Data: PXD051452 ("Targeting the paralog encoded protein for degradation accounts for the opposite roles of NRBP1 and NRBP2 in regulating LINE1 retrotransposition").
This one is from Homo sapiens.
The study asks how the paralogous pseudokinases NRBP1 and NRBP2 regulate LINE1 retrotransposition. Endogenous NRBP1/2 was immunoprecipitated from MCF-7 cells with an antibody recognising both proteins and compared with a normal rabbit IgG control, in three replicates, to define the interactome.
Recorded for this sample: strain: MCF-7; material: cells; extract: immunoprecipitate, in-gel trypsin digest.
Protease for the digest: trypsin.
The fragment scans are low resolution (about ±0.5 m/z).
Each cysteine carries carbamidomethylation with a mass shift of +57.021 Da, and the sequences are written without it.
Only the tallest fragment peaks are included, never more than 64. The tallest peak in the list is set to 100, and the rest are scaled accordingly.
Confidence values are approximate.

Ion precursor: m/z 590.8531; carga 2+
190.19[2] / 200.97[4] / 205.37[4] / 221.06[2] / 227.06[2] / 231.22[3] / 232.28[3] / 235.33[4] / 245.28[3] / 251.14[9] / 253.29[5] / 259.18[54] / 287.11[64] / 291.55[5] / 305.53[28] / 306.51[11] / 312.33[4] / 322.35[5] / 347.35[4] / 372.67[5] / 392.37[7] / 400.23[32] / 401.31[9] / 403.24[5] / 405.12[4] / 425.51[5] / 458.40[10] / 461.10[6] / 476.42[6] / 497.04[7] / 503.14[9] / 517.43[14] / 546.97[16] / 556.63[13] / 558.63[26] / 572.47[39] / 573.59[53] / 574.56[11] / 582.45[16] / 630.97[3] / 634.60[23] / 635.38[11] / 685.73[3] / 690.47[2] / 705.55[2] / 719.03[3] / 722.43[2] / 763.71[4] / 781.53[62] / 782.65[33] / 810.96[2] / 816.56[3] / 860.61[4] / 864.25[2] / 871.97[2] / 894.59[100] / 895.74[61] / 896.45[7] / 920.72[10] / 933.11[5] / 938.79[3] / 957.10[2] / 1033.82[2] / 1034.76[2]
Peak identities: nothing assigned
Interpretation: no reliable match
Observed mass: 1179.692 Da